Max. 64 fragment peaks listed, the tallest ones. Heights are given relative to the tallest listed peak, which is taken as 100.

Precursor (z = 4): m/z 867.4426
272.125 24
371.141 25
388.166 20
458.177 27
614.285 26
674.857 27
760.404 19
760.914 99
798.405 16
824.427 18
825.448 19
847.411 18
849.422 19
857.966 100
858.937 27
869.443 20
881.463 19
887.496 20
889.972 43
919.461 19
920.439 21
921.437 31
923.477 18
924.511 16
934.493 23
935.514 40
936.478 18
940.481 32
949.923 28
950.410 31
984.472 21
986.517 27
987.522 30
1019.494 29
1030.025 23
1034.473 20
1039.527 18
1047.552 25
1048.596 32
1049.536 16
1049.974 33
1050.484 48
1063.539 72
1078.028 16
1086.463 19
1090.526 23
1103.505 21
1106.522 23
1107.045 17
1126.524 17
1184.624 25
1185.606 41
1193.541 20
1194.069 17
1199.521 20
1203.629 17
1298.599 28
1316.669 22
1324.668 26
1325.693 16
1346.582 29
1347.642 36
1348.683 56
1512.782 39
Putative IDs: {"GEMMDLQHGSLFLQTPKIVADK(carb)DYSVTANSK": "unlikely"}
What each peak is: 869.443 -> y8, 984.472 -> y9, 889.972 -> y16++, 940.481 -> y17++, 1199.521 -> b11, 1346.582 -> b12, 1063.539 -> b19++, 881.463 -> y16-NH3++, 1090.526 -> b20-NH3++

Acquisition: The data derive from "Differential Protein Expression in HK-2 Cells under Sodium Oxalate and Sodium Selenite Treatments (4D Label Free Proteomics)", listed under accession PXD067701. The sample was prepared from Homo sapiens. Sample details: strain: HK-2; material: cells. The digest was prepared with trypsin. MS/MS on Q Exactive, fragmentation by HCD.